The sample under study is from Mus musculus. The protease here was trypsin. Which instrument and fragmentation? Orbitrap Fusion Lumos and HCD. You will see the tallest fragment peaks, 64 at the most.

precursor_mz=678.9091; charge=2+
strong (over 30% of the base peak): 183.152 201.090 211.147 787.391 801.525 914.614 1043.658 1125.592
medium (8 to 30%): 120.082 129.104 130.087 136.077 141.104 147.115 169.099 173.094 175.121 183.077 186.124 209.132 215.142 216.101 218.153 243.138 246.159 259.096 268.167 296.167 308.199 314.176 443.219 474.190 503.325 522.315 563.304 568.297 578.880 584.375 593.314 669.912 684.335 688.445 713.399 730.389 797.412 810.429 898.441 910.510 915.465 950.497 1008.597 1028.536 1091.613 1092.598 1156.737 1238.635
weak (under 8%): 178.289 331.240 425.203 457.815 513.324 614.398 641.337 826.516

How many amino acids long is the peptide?
Length: 12 residues.

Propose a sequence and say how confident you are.
EALELLK(cam)TAIAK, 90%

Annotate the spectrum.
147.12 = y1 | 218.15 = y2 | 331.24 = y3 | 503.33 = y5 | 688.45 = y6 | 801.53 = y7 | 914.61 = y8 | 457.82 = y8^2+ | 1043.66 = y9 | 1156.74 = y10 | 578.88 = y10^2+ | 614.40 = y11^2+ | 201.09 = b2 | 314.18 = b3 | 443.22 = b4 | 129.10 = y1-H2O | 130.09 = y1-NH3 | 513.32 = y9-H2O^2+ | 183.08 = b2-H2O | 296.17 = b3-H2O | 425.20 = b4-H2O | 1008.60 = b9-H2O | 173.09 = a2 | 669.91 = prec-H2O^2+

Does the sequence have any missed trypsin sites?
No, none.

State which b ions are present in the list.
b2, b3 and b4.

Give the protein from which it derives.
Alpha-enolase (Eno1, P17182), residues 222 to 233.